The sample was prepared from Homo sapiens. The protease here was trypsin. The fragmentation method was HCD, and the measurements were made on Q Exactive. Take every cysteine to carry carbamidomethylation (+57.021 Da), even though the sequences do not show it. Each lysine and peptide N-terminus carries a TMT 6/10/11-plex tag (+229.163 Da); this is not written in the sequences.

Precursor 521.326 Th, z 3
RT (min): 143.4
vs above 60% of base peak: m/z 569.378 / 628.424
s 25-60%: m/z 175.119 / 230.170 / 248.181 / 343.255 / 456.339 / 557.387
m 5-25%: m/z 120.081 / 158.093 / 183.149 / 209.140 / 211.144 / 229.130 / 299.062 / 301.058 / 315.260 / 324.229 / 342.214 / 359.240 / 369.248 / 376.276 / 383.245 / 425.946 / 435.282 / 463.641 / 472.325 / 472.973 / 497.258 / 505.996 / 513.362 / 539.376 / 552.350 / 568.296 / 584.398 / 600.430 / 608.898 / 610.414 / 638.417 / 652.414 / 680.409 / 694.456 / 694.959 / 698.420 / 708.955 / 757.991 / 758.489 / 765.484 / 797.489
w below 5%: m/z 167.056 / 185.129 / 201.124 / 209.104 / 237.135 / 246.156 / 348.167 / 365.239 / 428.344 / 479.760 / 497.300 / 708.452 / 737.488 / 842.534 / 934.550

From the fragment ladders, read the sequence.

Charge 3+ and m/z 521.326 put the neutral mass of the precursor at 1560.956 Da.

y series, read from the C-terminus, starting from water plus a proton (19.018):
y1 175.119: +156.101 = R
y2 246.156: +71.037 = A
y3 359.240: +113.084 = L/I
y4 472.325: +113.085 = L/I
y5 569.378: +97.053 = P
y6 698.420: +129.042 = E
y7 797.489: +99.069 = V
y8 934.550: +137.061 = H
Beyond the last y ion, up to the whole peptide (MH+): 627.41 = residues left unassigned

The b-ion series, read from the N-terminus, with a start of 1.007 (one proton):
b1 343.255: +342.248 = L/I with the terminal +229.16
b2 456.339: +113.084 = L/I
b3 557.387: +101.048 = T
b4 628.424: +71.037 = A
b5 765.484: +137.060 = H

LITAHVEPLLAR is the matched peptide, and its calculated mass is 1560.955 Da. Caveat: nothing in these steps tells L from I.

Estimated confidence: confident, 99%
Fragment matches: 628.424 b4, 569.378 y5, 557.387 b3, 175.119 y1, 230.170 tag ion, 343.255 b1, 456.339 b2, 698.420 y6, 797.489 y7, 383.245 b5^2, 610.414 b4-H2O, 539.376 b3-H2O, 211.144 internal PL, 600.430 a4, 183.149 internal PL-CO, 315.260 a1, 680.409 y6-H2O, 324.229 internal PLL, 472.325 y4, 342.214 y3-NH3, 158.093 y1-NH3, 552.350 y5-NH3, 765.484 b5, 359.240 y3, 229.130 y2-NH3, 209.140 internal HV-CO, 428.344 a2, 209.104 internal AH, 246.156 y2, 185.129 internal LA, 737.488 a5, 237.135 internal HV, 934.550 y8, 497.300 b7^2